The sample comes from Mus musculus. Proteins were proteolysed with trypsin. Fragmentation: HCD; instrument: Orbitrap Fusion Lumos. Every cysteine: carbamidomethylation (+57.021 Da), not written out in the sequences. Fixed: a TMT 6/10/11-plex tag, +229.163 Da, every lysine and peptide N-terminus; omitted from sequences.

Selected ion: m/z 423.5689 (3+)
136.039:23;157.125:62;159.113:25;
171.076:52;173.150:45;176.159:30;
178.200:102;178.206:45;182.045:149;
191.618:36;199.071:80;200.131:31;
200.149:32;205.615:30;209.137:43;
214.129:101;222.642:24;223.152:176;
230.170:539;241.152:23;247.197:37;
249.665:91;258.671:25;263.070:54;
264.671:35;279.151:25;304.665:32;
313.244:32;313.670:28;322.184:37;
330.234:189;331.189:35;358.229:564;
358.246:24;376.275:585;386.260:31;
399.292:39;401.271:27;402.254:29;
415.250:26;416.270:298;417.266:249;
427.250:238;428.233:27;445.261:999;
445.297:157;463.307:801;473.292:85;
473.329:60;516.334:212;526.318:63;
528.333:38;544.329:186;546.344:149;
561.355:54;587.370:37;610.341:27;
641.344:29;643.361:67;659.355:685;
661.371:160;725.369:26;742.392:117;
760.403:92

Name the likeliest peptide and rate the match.
#1 QSVDM(+15.99)SK (0.99)

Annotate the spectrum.
y1 376.275, y2 463.307, y3 610.341, y4 725.369, b1 358.229, b2 445.261, b3 544.329, b4 659.355, y2-H2O 445.297, y2-H2O^2+ 223.152, y3-CH4SO 546.344, y4-CH4SO 661.371, b2-H2O 427.250, b2-NH3 428.233, b3-H2O 526.318, b4-H2O 641.344, b5-CH4SO 742.392, a1 330.234, a2 417.266, a3 516.334, int(DM(+15.99)) 263.070, whole tag 230.170

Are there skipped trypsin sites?
No missed sites.

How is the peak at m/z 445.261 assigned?
m/z 445.261, ion b2, the first 2 residues (QS), charge 1+.

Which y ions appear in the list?
y1, y2, y3 and y4.

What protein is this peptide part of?
Adrenodoxin, mitochondrial (Fdx1, P46656), residues 180 to 186.